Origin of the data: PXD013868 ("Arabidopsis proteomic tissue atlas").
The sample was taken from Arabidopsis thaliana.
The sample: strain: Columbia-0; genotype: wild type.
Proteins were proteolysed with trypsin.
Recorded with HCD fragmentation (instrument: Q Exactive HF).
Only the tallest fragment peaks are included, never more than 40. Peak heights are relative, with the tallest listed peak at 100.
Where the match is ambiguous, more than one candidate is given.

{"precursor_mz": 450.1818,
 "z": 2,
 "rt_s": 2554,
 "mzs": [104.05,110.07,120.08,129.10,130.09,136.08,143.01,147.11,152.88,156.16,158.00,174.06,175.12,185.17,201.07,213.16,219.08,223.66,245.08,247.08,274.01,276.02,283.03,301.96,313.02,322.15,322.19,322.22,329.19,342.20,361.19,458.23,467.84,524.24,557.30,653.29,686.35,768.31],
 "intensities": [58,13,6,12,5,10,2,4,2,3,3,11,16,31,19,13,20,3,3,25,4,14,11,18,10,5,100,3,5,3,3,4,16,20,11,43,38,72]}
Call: MDESDFR (confidence 99%)
Modifications: none
Theoretical neutral mass: 898.3491 Da
Mass error: -0.0 ppm
Bonds covered: 5 of 6
Measured neutral mass: 898.349 Da
Marked peaks: 104.05 (Imm-M), 120.08 (Imm-F), 175.12 (y1), 219.08 (a2), 245.08 (internal-DE), 247.08 (b2), 322.19 (y2), 524.24 (y4), 653.29 (y5), 768.31 (y6)